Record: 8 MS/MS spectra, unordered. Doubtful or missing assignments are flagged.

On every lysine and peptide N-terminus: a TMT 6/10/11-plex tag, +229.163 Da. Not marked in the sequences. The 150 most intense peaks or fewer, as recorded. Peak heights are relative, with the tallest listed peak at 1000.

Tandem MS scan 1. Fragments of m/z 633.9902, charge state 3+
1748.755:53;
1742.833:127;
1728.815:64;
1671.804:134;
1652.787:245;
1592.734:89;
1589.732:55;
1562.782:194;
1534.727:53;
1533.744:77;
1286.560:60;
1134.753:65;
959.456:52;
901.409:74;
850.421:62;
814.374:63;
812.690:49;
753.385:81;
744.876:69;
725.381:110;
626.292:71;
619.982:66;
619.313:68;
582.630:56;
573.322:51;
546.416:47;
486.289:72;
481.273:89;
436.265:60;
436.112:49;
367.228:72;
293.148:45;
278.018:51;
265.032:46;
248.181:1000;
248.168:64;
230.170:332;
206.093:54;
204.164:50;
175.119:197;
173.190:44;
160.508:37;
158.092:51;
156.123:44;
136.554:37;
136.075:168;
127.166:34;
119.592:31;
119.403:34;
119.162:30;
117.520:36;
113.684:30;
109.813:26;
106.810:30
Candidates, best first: no confident match

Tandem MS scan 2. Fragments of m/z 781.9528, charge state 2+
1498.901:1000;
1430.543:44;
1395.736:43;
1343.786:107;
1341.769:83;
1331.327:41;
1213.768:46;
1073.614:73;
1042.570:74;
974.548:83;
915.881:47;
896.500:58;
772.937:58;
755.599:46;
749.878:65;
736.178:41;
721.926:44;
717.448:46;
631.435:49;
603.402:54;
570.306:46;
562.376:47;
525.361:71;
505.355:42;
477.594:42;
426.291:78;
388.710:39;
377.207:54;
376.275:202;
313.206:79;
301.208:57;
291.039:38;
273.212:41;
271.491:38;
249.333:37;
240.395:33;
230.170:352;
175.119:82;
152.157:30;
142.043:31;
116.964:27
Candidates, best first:
1) M(+15.99)IVQENGGLK [0.90]
Annotated peaks: y1+ 376.275; y4+ 603.402; y5+ 717.448; y7+ 974.548; y8+ 1073.614; b1+ 377.207; b2-CH4SO+ 426.291; b3-CH4SO+ 525.361; b6-CH4SO+ 896.500; cleaved tag 230.170

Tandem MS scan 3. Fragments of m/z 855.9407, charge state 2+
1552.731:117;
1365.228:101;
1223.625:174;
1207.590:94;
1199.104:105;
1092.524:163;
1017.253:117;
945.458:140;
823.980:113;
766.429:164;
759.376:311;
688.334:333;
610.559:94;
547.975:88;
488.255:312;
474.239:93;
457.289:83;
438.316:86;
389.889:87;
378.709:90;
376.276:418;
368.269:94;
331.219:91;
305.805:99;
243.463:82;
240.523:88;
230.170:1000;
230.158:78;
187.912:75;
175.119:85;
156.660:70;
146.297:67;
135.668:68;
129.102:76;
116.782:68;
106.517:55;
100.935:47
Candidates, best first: unassigned

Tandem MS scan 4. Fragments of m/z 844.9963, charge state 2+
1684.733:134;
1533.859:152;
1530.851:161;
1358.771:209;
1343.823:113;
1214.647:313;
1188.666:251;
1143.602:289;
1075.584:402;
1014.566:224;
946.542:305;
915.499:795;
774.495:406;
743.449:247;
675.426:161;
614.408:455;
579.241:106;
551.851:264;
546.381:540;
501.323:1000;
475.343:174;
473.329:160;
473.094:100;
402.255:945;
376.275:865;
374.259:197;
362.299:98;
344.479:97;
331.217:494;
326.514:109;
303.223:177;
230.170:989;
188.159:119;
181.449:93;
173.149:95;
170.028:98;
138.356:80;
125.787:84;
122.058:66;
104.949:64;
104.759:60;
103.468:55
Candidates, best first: unknown

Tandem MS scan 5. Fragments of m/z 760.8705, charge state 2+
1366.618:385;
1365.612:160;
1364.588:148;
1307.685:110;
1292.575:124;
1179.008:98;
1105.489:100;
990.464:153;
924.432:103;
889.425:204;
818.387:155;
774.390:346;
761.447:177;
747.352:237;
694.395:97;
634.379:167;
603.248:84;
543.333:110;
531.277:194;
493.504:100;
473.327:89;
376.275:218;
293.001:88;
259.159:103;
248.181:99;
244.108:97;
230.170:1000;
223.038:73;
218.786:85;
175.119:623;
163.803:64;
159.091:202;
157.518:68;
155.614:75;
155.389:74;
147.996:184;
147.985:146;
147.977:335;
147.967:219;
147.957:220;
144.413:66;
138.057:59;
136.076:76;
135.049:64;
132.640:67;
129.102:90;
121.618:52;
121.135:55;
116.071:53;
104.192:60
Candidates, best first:
1) WDTDAAWGVDR [0.90]
Annotated peaks: y1+ 175.119; y7+ 774.390; y9+ 990.464; y10+ 1105.489; b2+ 531.277; b4+ 747.352; b5+ 818.387; b6+ 889.425; Imm-W 159.091; cleaved tag 230.170

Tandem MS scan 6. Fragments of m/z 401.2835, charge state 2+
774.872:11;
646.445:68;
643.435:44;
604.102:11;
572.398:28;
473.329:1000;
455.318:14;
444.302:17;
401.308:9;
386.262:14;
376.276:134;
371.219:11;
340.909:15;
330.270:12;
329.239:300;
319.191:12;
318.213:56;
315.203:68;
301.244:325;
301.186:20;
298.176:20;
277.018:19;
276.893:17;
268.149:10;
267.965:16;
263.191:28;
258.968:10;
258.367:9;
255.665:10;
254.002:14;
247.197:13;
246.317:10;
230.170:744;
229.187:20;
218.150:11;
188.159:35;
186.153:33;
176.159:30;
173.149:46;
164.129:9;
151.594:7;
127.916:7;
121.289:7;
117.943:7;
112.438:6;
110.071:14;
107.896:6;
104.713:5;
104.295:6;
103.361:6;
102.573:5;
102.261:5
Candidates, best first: not identified

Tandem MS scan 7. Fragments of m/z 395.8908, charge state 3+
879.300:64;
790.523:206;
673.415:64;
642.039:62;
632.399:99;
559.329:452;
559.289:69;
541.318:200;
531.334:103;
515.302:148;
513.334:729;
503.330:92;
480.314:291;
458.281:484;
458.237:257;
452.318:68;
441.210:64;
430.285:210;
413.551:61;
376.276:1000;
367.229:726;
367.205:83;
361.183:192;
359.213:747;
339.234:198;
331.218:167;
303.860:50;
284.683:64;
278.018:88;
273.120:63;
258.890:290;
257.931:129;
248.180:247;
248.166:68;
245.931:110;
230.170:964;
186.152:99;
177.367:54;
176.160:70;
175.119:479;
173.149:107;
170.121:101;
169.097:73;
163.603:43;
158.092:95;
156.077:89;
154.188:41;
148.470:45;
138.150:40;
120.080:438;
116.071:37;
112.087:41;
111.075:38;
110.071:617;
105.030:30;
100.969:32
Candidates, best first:
1) HLFTPADR [0.95]
Annotated peaks: y1+ 175.119; y3+ 361.183; y4+ 458.237; y5+ 559.289; b1+ 367.229; b2+ 480.314; y1-NH3+ 158.092; y2-NH3+ 273.120; y4-NH3+ 441.210; a1+ 339.234; a2+ 452.318; Imm-H 110.071; Imm-R-NH3 112.087; Imm-F 120.080; cleaved tag 230.170; Imm-H isotope 111.075

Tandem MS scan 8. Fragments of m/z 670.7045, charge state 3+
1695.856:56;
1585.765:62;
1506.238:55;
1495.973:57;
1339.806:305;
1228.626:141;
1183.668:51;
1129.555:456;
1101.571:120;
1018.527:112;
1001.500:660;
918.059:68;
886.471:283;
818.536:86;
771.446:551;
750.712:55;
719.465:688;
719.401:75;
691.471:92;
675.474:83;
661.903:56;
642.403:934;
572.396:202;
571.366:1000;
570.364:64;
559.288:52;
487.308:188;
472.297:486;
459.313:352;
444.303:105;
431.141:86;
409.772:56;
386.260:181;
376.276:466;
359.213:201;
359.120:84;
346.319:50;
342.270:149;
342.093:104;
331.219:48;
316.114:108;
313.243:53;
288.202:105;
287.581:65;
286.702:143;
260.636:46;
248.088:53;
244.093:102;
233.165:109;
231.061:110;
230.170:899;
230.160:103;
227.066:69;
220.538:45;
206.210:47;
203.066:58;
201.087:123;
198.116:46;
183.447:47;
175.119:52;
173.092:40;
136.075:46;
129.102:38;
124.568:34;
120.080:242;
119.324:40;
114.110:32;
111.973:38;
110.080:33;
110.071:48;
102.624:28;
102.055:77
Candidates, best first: none found

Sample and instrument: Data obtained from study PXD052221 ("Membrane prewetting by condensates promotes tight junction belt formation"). In terms of species, the sample is from Canis lupus familiaris. The protease used was trypsin. Note that the instrument was Orbitrap Fusion Lumos.